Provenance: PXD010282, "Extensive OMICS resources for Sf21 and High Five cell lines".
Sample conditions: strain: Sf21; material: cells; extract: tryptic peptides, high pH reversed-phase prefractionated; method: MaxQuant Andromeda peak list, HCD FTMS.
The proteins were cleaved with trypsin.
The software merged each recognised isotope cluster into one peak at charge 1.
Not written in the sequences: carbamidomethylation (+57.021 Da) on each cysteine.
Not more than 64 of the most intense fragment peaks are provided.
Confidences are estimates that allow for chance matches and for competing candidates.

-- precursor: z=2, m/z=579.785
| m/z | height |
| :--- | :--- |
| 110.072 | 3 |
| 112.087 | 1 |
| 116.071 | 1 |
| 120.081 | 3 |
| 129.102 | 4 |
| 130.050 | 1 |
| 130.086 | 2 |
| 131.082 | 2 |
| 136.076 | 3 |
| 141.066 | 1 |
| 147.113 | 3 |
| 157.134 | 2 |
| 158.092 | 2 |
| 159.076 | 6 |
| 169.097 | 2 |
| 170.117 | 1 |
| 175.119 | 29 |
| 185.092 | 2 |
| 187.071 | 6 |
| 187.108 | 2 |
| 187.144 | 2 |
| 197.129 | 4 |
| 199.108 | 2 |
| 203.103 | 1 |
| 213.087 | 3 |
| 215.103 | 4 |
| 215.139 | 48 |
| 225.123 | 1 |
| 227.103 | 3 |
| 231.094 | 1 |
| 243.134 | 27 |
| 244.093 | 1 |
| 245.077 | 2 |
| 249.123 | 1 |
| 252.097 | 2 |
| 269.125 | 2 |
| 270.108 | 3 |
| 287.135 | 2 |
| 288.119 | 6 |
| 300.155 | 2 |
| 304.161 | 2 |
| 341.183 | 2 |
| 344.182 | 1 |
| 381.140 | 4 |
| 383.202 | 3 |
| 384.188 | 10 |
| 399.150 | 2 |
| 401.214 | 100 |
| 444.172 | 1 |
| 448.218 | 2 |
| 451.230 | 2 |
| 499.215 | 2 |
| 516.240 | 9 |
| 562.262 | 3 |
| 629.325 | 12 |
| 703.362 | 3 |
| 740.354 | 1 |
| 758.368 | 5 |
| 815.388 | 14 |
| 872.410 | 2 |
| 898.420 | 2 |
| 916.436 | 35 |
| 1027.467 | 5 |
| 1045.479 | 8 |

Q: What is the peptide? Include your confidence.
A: IETGELDPER, near certain

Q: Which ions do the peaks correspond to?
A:
112.09,immonium R-NH3
131.08,int. TG-CO
141.07,int. TG-H2O
158.09,y1-NH3
159.08,int. TG
175.12,y1
185.09,int. DP-CO
187.07,int. GE
199.11,int. PE-CO
213.09,int. DP
215.14,a2
225.12,b2-H2O
227.10,int. PE
243.13,b2
270.11,int. ETG-H2O
287.14,y2-NH3
288.12,int. ETG
300.16,int. GEL
304.16,y2
344.18,b3
383.20,y3-H2O
384.19,y3-NH3
401.21,y3
499.22,y4-NH3
516.24,y4
629.33,y5
815.39,y7
898.42,y8-H2O
916.44,y8
1027.47,y9-H2O
1045.48,y9

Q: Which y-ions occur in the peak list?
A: y1, y2, y3, y4, y5, y7, y8 and y9.

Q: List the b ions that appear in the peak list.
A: b2 and b3.